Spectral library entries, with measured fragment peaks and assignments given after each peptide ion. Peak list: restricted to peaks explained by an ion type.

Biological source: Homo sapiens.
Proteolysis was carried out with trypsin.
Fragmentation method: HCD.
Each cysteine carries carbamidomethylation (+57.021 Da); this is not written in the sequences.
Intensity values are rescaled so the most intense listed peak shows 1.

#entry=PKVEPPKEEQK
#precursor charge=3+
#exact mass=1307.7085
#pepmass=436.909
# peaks
129.103,1.00 "y1-H2O+"
130.086,0.12 "y1-NH3+"
147.113,0.13 "y1+"
226.155,0.22 "b2+"
257.161,0.07 "y2-H2O+"
258.145,0.09 "y2-NH3+"
275.171,0.06 "y2+"
307.213,0.03 "b3-H2O+"
323.208,0.07 "int. PPK"
325.223,0.07 "b3+"
337.188,0.02 "int. PKE-H2O"
355.197,0.03 "int. PKE"
357.213,0.06 "int. KVE"
386.205,0.04 "y3-H2O+"
426.269,0.02 "a4+"
428.232,0.03 "y7++"
454.266,0.12 "b4+"
515.244,0.02 "y4-H2O+"
533.256,0.10 "y4+"
551.319,0.06 "b5+"
581.291,0.07 "int. PPKEE"
661.355,0.07 "y5+"
709.353,0.08 "int. PPKEEQ"
741.379,0.02 "y6-NH3+"
758.404,0.17 "y6+"
837.448,0.02 "y7-H2O+"
855.458,0.26 "y7+"
966.493,0.04 "y8-H2O+"
984.501,0.03 "y8+"
1083.568,0.02 "y9+"
//
ID confidence: 99%

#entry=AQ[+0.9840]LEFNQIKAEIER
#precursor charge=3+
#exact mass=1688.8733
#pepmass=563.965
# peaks
120.081,0.21 "imm. F"
173.092,1.00 "a2+"
175.119,0.31 "y1+"
201.087,0.76 "b2+"
215.139,0.30 "int. Q[+0.9840]L-CO"
234.124,0.04 "int. FN-CO"
243.109,0.17 "int. NQ"
243.134,0.37 "int. Q[+0.9840]L"
249.123,0.11 "int. EF-CO"
259.107,0.04 "int. EF-H2O"
262.118,0.14 "int. FN"
277.119,0.06 "int. EF"
304.161,0.08 "y2+"
314.171,0.08 "b3+"
356.193,0.04 "int. NQI"
373.211,0.06 "y6++"
390.178,0.24 "int. FNQ"
390.202,0.05 "int. LEF"
417.246,0.22 "y3+"
484.781,0.06 "y8-H2O++"
485.271,0.06 "y8-NH3++"
503.260,0.04 "int. FNQI"
504.245,0.04 "int. LEFN"
519.219,0.04 "int. EFNQ"
542.292,0.07 "y9-NH3++"
546.289,0.17 "y4+"
550.807,0.17 "y9++"
617.325,0.68 "y5+"
624.340,0.29 "y10++"
679.855,0.15 "y11-H2O++"
688.861,0.16 "y11++"
689.362,0.16 "y11++ 13C"
736.891,0.04 "y12-NH3++"
745.419,0.90 "y6+"
800.923,0.04 "y13-H2O++"
858.504,0.43 "y7+"
969.542,0.08 "y8-NH3+"
986.562,0.25 "y8+"
1083.574,0.07 "y9-NH3+"
1100.604,0.19 "y9+"
1247.674,0.09 "y10+"
//
ID confidence: 99%

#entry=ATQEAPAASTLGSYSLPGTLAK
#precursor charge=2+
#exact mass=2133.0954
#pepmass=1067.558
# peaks
155.082,0.06 "b2-H2O+"
169.098,0.04 "int. AP"
212.104,0.04 "int. TQ-H2O"
218.151,0.05 "y2+"
230.113,0.10 "int. TQ"
240.135,0.08 "int. APA"
258.109,0.09 "int. QE"
283.140,0.11 "b3-H2O+"
301.151,0.06 "b3+"
329.145,0.32 "int. QEA"
331.233,0.05 "y3+"
412.182,0.09 "b4-H2O+"
430.193,0.41 "b4+"
440.253,0.06 "int. PGTLA"
473.236,0.09 "a5+"
483.221,0.19 "b5-H2O+"
484.208,0.07 "b5-NH3+"
501.231,0.29 "b5+"
586.356,1.00 "y6+"
699.452,0.10 "y7+"
740.359,0.08 "b8+"
786.474,0.08 "y8+"
827.398,0.07 "b9+"
1036.578,0.10 "y10+"
1093.581,0.37 "y11+"
1206.670,0.08 "y12+"
1207.682,0.09 "y12+ 13C"
1307.721,0.09 "y13+"
1394.764,0.19 "y14+"
1465.784,0.10 "y15+"
1633.891,0.80 "y17+"
1634.880,0.89 "y17+ 13C"
//
ID confidence: 99%

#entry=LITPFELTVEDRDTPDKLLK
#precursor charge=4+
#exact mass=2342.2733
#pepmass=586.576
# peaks
120.081,0.25 "imm. F"
129.102,0.38 "y1-H2O+"
130.086,0.11 "y1-NH3+"
147.113,0.28 "y1+"
171.113,0.18 "int. TP-CO"
173.129,0.10 "int. TV-CO"
187.144,0.14 "y3++"
197.128,0.05 "int. IT-H2O"
199.108,0.14 "int. TP"
199.181,1.00 "a2+"
201.123,0.06 "int. TV"
215.139,0.18 "int. IT"
217.134,0.44 "int. PF-CO"
227.176,0.46 "b2+"
242.186,0.06 "y2-H2O+"
243.134,0.05 "int. EL"
245.129,0.23 "int. PF"
249.124,0.12 "int. FE-CO"
260.197,0.36 "y2+"
277.118,0.19 "int. FE"
328.165,0.05 "int. TPF-H2O"
328.224,0.11 "b3+"
341.182,0.10 "int. PDK"
346.176,0.08 "int. TPF"
373.281,0.14 "y3+"
374.171,0.31 "int. PFE"
454.265,0.06 "int. PDKL"
475.217,0.11 "int. TPFE"
487.256,0.08 "int. PFEL"
501.376,0.12 "y4+"
543.318,0.06 "y9++"
588.303,0.06 "int. PFELT"
600.833,0.07 "y10++"
665.354,0.11 "y11++"
713.456,0.05 "y6+"
714.889,0.14 "y12++"
715.389,0.17 "y12++ 13C"
756.907,0.05 "y13-NH3++"
765.413,0.24 "y13++"
821.958,0.23 "y14++"
877.471,0.05 "y15-H2O++"
886.474,0.24 "y15++"
886.976,0.31 "y15++ 13C"
951.505,0.05 "y16-NH3++"
960.010,0.35 "y16++"
//
ID confidence: 99%